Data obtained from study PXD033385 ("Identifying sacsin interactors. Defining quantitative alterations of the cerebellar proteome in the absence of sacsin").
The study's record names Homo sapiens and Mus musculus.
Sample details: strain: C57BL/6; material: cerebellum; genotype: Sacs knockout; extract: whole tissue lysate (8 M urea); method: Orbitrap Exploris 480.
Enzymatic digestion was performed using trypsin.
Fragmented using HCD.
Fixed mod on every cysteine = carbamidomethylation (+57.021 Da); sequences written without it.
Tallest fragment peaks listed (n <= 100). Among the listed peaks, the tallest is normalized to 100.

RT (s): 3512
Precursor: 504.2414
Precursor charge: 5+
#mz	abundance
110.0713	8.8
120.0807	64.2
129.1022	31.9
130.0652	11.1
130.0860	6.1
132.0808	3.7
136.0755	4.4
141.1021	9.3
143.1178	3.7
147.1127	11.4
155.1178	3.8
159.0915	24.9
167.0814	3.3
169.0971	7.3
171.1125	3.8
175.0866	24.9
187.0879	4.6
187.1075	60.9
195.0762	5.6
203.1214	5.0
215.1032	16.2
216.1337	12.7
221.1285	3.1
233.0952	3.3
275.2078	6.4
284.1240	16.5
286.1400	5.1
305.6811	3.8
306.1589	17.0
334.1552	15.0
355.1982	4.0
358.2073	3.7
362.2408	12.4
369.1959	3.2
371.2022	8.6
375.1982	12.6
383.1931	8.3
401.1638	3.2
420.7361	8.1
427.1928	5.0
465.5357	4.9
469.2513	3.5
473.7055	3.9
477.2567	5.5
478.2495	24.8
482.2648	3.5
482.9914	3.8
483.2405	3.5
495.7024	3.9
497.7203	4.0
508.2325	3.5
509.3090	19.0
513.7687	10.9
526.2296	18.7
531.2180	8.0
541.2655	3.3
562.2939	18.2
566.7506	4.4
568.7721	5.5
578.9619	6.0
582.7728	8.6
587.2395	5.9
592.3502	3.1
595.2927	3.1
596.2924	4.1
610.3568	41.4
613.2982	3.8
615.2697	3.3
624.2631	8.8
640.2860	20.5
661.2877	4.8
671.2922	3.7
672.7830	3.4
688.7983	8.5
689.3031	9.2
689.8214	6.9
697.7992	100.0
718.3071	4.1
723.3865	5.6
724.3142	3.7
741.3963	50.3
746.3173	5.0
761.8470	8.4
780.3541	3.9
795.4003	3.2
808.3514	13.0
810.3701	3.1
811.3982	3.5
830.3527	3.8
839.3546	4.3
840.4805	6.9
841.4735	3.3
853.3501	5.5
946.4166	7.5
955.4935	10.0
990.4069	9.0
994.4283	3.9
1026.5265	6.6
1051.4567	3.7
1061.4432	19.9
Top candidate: FWAHEHWGLDDPADVMTFSKK (confidence 90%)
Calculated mass: 2516.1583 Da
Share of listed intensity explained: 75%
Bond coverage: 17 of 20
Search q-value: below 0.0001
Order not shown by the fragments: F1-W2, A3-E5
Peaks accounted for: 697.7992 b11^2+ | 120.0807 imm F | 187.1075 int. DV-CO | 741.3963 y6 | 610.3568 y5 | 129.1022 y1-H2O | 159.0915 imm W | 478.2495 y8^2+ | 640.2860 b10^2+ | 509.3090 y4 | 526.2296 b8^2+ | 562.2939 y10^2+ | 306.1589 a2 | 284.1240 int. DPA | 215.1032 int. DV | 334.1552 b2 | 808.3514 b6 | 216.1337 int. SK | 375.1982 y10^3+ | 362.2408 y3 | 147.1127 y1 | 513.7687 y9^2+ | 955.4935 y8 | 141.1021 int. PA-CO | 689.3031 b11-H2O^2+ iso1 | 110.0713 imm H | 582.7728 b9^2+ | 371.2022 y6^2+ | 688.7983 b11-H2O^2+ | 383.1931 int. PADV | 420.7361 y7^2+ | 169.0971 int. PA | 1026.5265 y9 | 275.2078 y2 | 130.0860 y1-NH3 | 723.3865 y6-H2O | 286.1400 int. GLD | 427.1928 b10^3+ | 465.5357 b11^3+ | 839.3546 b14^2+ | 497.7203 b7^2+ | 780.3541 a6 | 994.4283 b7 | 171.1125 int. GL | 830.3527 b14-H2O^2+ | 305.6811 y5^2+ | 143.1178 int. GL-CO | 1051.4567 b8 | 671.2922 b5 | 233.0952 int. MT | 401.1638 int. GLDD | 592.3502 y5-H2O